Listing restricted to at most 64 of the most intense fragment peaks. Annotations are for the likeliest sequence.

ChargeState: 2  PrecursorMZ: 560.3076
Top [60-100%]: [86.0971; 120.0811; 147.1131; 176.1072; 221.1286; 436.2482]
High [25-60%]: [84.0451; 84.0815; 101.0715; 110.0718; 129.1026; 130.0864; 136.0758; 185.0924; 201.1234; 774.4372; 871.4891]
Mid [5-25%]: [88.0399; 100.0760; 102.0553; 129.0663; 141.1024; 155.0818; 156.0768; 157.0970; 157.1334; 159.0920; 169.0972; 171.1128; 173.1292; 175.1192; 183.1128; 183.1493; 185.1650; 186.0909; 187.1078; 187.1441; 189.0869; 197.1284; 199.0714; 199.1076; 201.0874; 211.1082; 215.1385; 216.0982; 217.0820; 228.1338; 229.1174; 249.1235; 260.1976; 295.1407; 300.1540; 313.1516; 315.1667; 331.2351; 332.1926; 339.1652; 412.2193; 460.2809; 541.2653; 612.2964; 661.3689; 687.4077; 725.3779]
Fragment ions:
mz,ion
147.1131,y1 +K
260.1976,y2 +I
331.2351,y3 +A
460.2809,y4 +E
687.4077,y6 +QV
774.4372,y7 +S
871.4891,y8 +P
436.2482,y8^2
249.1235,b2 +FT
129.1026,y1-18
130.0864,y1-17
221.1286,a2
157.0970,int(PS-28)
171.1128,int(TP-28)
185.0924,int(PS)
199.1076,int(TP)
201.0874,int(EA)
201.1234,int(VE-28)
211.1082,int(VE-18)
216.0982,int(SQ)
228.1338,int(QV)
229.1174,int(VE)
295.1407,int(PSQ-18)
300.1540,int(VEA)
313.1516,int(PSQ)
315.1667,int(SQV)
412.2193,int(PSQV)
541.2653,int(PSQVE)
612.2964,int(PSQVEA)
84.0451,immonium E-18
84.0815,immonium K-17
86.0971,immonium L/I
101.0715,immonium Q
102.0553,immonium E
120.0811,immonium F
Proposed sequence: FTPSQVEAIK - 99%
Formula: C51H82N12O16 | Theoretical neutral mass: 1118.5972 Da | Error: +3.1 ppm | Intensity explained: 70% | Backbone bonds with an ion: 7 of 9 | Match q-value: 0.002 | Source protein: Intron-binding protein aquarius (emb-4, Q9U1Q7) | Residues: 806-815 | Species: Caenorhabditis elegans | Order not fixed by the main ion series: F1-T2, Q5-V6

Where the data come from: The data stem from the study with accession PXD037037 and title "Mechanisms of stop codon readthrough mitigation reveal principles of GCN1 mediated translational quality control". Species listed for the study: Caenorhabditis elegans and Homo sapiens. The peptides come from proteins digested with trypsin. The instrument was Q Exactive HF, and the fragmentation method was HCD.